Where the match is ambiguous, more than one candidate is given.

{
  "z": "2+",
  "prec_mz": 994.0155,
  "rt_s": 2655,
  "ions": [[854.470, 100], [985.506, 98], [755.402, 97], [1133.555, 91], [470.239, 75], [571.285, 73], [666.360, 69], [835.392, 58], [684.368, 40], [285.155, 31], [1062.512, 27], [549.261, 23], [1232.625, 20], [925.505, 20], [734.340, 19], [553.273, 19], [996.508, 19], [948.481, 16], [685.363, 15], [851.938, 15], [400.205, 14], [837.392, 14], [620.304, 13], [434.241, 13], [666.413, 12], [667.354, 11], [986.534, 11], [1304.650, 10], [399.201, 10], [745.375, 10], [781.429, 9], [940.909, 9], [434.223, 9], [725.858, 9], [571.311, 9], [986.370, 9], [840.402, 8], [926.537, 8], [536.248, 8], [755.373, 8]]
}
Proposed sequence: (+57.02)-VQNATLAVANITNADSATR
How sure: 0.75
Matched peaks: 854.470 is b8, 985.506 is precursor-17^2+, 755.402 is b7, 1133.555 is y11, 470.239 is b4, 571.285 is b5, 666.360 is b6-18, 835.392 is y8, 684.368 is b6, 285.155 is b2, 1062.512 is y10, 549.261 is y5, 1232.625 is y12, 925.505 is b9, 734.340 is y7, 553.273 is b5-18, 948.481 is y9, 851.938 is y17^2+, 620.304 is y6, 434.241 is y4, 399.201 is b3

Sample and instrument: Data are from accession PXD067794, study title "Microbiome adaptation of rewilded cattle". In terms of species, the sample is from Bos taurus. Sample details: material: feces; setting: rewilded free-ranging herd, forest and coastal foraging; extract: microbial cell protein, in-gel tryptic digest. The protease here was trypsin. The measurements were made on timsTOF Pro.